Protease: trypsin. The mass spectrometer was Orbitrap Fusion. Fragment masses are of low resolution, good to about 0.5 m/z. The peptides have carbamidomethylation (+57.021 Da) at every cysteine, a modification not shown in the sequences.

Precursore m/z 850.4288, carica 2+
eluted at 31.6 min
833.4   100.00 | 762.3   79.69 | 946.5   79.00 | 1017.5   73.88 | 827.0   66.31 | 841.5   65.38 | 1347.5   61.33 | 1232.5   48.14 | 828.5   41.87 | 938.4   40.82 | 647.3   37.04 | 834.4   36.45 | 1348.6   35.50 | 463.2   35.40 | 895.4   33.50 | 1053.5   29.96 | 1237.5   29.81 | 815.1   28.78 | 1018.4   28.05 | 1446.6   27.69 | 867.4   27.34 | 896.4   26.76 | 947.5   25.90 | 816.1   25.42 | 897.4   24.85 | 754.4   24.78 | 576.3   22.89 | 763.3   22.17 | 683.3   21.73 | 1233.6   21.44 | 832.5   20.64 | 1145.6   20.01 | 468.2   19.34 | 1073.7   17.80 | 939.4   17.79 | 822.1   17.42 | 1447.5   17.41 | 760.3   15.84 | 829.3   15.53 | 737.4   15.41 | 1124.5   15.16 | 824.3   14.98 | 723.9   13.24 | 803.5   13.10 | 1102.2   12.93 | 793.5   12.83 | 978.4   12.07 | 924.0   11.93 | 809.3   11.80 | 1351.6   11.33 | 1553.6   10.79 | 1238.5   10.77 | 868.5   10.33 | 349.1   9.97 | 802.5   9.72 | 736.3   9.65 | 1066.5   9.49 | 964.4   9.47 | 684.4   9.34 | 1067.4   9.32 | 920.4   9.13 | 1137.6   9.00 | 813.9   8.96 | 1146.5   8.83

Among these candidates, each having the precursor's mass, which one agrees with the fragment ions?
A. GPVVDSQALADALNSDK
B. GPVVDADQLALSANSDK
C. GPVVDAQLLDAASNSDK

A, sequence GPVVDSQALADALNSDK. Ion matches (b and y): 24 for A, 12 for B and 12 for C.

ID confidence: 0.99
Fragment annotation: {"y3": 349.1, "y4": 463.2, "y5": 576.3, "y6": 647.3, "y7": 762.3, "y8": 833.4, "y9": 946.5, "y10": 1017.5, "y11": 1145.6, "y12": 1232.5, "y13": 1347.5, "y14": 1446.6, "y14 2+": 723.9, "y16 2+": 822.1, "b5": 468.2, "b7": 683.3, "b8": 754.4, "b9": 867.4, "b10": 938.4, "b11": 1053.5, "b12": 1124.5, "b13": 1237.5, "b14": 1351.6, "b16": 1553.6, "b8-H2O": 736.3, "b8-NH3": 737.4, "b10-H2O": 920.4, "p-H2O 2+": 841.5, "b7 M+1": 684.4, "y7 M+1": 763.3, "y8 M+1": 834.4, "b9 M+1": 868.5, "b10 M+1": 939.4, "y9 M+1": 947.5, "y10 M+1": 1018.4, "y11 M+1": 1146.5, "y12 M+1": 1233.6, "b13 M+1": 1238.5, "y13 M+1": 1348.6, "y14 M+1": 1447.5}